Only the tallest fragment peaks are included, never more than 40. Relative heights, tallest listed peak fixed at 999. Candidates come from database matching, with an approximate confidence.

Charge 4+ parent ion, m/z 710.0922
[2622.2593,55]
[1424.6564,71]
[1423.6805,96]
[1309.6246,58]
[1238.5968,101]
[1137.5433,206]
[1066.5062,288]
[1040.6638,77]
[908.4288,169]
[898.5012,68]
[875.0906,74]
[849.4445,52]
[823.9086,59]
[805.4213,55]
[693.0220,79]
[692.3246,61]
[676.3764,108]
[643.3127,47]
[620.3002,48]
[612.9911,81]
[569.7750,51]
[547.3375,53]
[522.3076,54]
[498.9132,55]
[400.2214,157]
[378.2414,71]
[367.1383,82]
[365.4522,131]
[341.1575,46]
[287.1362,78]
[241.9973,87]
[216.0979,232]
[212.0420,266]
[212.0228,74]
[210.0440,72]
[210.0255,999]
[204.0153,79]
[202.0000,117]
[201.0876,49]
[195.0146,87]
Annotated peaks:
y4 547.3375
y5 676.3764
y6 805.4213
y7 908.4288
y9 1066.5062
y10 1137.5433
y11 1238.5968
y12 1309.6246
y13 1423.6805
y24 2622.2593
b2 216.0979
b3 287.1362
b11++ 569.7750
internal-LNAT 400.2214
ID: SQAETGEIKGHYLNATAGTCEEMIKR
P(correct): 45%
Competing matches: SQAETGEIKGHYLNATAGTCEEMLKR [45%]
Observed mass: 2836.340 Da

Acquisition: Source species: Arabidopsis thaliana. The sample: strain: Col-0; material: seedlings; time: 2 weeks old. Proteolysis: trypsin. Note that the data were acquired on Q Exactive with HCD fragmentation.